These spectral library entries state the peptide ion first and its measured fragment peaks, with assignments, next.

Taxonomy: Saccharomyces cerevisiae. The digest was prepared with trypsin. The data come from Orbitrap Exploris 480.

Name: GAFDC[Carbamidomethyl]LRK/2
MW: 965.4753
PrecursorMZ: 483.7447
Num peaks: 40
101.0710 29 a2
120.0809 100 F immonium
129.0660 16 b2
129.1022 4 y1-H2O
130.0864 3 y1-NH3
133.0431 2 C(cam) immonium
147.1131 4 y1
191.1177 7 internal AF-CO
199.1810 2
217.0979 2
219.1142 2 internal AF
231.1130 2
235.1079 5 internal FD-CO
263.1030 8 internal FD
276.0666 2 internal DC[Carbamidomethyl]
276.1342 4 b3
286.1881 1 y2-NH3
288.6683 9 y4(2+)
303.2135 5 y2
346.1813 10 y5(2+)
410.7109 3 y6-H2O(2+)
416.2975 7 y3
419.7157 40 y6(2+)
423.1333 2 internal FDC[Carbamidomethyl]
430.2226 2 internal C[Carbamidomethyl]LR
448.2338 6
455.2343 11 y7(2+)
466.2261 3
545.2514 3 internal DC[Carbamidomethyl]LR
559.3026 3 y4-NH3
563.2600 12
576.3283 44 y4
673.3448 5 y5-H2O
674.3298 6 y5-NH3
691.3557 81 y5
692.3246 4
701.3408 2
710.3286 12
820.3948 4
838.4228 52 y6
Posterior probability: 99%